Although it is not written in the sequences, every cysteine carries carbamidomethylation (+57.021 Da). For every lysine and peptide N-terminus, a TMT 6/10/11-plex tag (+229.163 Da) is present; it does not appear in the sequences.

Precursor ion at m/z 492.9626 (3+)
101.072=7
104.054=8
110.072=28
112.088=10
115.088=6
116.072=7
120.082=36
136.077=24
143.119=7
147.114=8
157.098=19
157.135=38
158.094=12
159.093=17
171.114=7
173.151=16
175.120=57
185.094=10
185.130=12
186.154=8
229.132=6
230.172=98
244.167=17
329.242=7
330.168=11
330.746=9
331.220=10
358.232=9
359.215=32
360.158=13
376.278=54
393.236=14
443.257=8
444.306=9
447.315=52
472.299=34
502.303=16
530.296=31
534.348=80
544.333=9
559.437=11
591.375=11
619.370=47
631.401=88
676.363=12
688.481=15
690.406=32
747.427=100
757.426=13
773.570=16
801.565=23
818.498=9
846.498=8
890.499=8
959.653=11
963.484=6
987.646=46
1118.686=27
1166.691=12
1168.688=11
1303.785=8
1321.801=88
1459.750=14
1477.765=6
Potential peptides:
1. ELFAGVPSAK - fairly confident
Error: -6.3 ppm
Protein: UvrABC system protein A (uvrA1, Q0KEM1)
Protein positions: 724-733
Taxon: Cupriavidus necator
Ions assigned: 120.082 -> immonium F | 157.098 -> int. GV | 185.094 -> int. PS | 230.172 -> whole tag | 331.220 -> a1 | 359.215 -> b1 | 376.278 -> y1 | 444.306 -> a2 | 447.315 -> y2 | 472.299 -> b2 | 534.348 -> y3 | 591.375 -> a3 | 619.370 -> b3 | 631.401 -> y4 | 690.406 -> b4 | 747.427 -> b5 | 818.498 -> a6 | 846.498 -> b6 | 1118.686 -> y9

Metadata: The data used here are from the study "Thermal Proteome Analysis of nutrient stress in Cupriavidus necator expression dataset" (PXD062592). The origin of the sample is Cupriavidus necator H16. Experimental condition: strain: H16; material: cells. Enzyme: trypsin. The instrument used was Q Exactive. Multiply charged fragments may be listed at their singly charged m/z, since the data were charge-deconvoluted.